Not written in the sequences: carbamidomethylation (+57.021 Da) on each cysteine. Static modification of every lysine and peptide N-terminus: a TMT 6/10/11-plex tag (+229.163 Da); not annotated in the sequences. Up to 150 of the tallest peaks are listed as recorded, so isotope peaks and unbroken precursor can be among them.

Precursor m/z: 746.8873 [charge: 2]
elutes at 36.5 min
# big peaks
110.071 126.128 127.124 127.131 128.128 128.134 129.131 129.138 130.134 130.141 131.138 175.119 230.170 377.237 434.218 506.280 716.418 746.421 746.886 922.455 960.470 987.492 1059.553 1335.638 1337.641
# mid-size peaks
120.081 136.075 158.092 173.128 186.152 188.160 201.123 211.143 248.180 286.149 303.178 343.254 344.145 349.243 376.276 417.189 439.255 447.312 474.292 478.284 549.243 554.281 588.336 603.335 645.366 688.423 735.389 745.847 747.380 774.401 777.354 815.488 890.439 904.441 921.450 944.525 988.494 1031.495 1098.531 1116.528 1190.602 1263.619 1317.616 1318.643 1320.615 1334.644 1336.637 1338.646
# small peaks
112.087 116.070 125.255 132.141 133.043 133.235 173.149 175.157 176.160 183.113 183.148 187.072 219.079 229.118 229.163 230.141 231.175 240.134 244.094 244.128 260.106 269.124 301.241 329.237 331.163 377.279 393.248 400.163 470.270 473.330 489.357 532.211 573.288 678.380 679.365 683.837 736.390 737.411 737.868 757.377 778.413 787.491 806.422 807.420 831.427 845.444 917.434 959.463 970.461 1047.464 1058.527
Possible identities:
#1 FEPLVEDMQR 99%
Chemical formula: C63[13C]4H106N15[15N]O20S
Error: +0.4 ppm
Organism: Homo sapiens
Precursor neutral mass: 1491.760 Da
Cleavage: one end was not made by the enzyme
Identified fragments: immonium R-NH3 at 112.087 | immonium F at 120.081 | tag reporter at 126.128 | tag reporter at 127.124 | tag reporter at 127.131 | tag reporter at 128.128 | tag reporter at 128.134 | tag reporter at 129.131 | tag reporter at 129.138 | tag reporter at 130.134 | tag reporter at 130.141 | tag reporter at 131.138 | tag reporter M+1 at 132.141 | y1-NH3 at 158.092 | y1 at 175.119 | PL-CO internal at 183.148 | VE-CO internal at 201.123 | PL internal at 211.143 | VE internal at 229.118 | cleaved tag at 230.170 | cleaved tag M+1 at 231.175 | MQ internal at 260.106 | y2-NH3 at 286.149 | y2 at 303.178 | VED internal at 344.145 | a1 at 349.243 | b1 at 377.237 | y3-NH3 at 417.189 | y3 at 434.218 | EPLV internal at 439.255 | a2 at 478.284 | b2 at 506.280 | y4-NH3 at 532.211 | y4 at 549.243 | PLVED internal at 554.281 | b3 at 603.335 | a4 at 688.423 | b4 at 716.418 | p++ at 746.886 | y6 at 777.354 | a5 at 787.491 | b5 at 815.488 | y7 at 890.439 | b6 at 944.525 | y8-NH3 at 970.461 | y8 at 987.492 | y8 M+1 at 988.494 | b7 at 1059.553 | y9-H2O at 1098.531 | y9 at 1116.528 | b8 at 1190.602 | b9 at 1318.643

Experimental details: Species of origin: Homo sapiens. The study characterizes the vitreous proteome and phosphoproteome of patients with idiopathic epiretinal membrane, compared with patients with idiopathic macular hole as controls, to find fibrosis-related biomarkers and therapeutic targets. Samples were TMT-labelled and pooled, with parallel reaction monitoring used for verification. The sample: material: vitreous humor. The proteins underwent trypsin digestion. These are HCD spectra acquired on Orbitrap Exploris 480.